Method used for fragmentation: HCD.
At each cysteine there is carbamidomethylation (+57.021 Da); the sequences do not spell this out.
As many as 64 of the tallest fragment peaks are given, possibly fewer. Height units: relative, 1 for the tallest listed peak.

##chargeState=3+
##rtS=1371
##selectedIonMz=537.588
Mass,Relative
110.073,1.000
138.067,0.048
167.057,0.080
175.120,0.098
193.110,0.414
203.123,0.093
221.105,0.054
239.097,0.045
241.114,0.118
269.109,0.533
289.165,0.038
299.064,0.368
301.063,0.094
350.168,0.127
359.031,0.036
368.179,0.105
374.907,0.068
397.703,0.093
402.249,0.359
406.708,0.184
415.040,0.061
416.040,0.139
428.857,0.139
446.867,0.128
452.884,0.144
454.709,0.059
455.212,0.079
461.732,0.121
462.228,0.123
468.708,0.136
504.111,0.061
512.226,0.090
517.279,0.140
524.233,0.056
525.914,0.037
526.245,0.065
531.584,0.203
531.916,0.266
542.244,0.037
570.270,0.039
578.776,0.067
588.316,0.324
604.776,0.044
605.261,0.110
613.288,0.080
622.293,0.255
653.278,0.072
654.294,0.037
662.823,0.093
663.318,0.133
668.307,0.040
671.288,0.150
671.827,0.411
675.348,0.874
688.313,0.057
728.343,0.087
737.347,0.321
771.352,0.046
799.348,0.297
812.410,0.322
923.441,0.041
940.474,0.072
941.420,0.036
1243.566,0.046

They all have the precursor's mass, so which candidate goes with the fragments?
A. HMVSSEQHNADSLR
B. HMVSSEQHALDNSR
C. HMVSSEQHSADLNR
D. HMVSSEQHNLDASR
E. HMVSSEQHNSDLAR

HMVSSEQHSADLNR, labeled C. The counts of b and y ions that match are 17 for A, 17 for B, 22 for C, 17 for D and 17 for E.

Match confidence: 0.99
Assigned peaks: [(175.120, "y1"), (289.165, "y2"), (402.249, "y3"), (517.279, "y4"), (588.316, "y5"), (675.348, "y6"), (812.410, "y7"), (406.708, "y7^2"), (940.474, "y8"), (578.776, "y10^2"), (622.293, "y11^2"), (671.827, "y12^2"), (737.347, "y13^2"), (269.109, "b2"), (368.179, "b3"), (455.212, "b4"), (542.244, "b5"), (671.288, "b6"), (799.348, "b7"), (468.708, "b8^2"), (512.226, "b9^2"), (605.261, "b11^2"), (397.703, "y7-H2O^2"), (923.441, "y8-NH3"), (461.732, "y8-H2O^2"), (462.228, "y8-NH3^2"), (613.288, "y11-H2O^2"), (662.823, "y12-H2O^2"), (663.318, "y12-NH3^2"), (728.343, "y13-H2O^2"), (350.168, "b3-H2O"), (524.233, "b5-H2O"), (653.278, "b6-H2O"), (241.114, "a2"), (771.352, "a7"), (531.584, "precursor-H2O^3"), (531.916, "precursor-NH3^3"), (110.073, "H immonium")]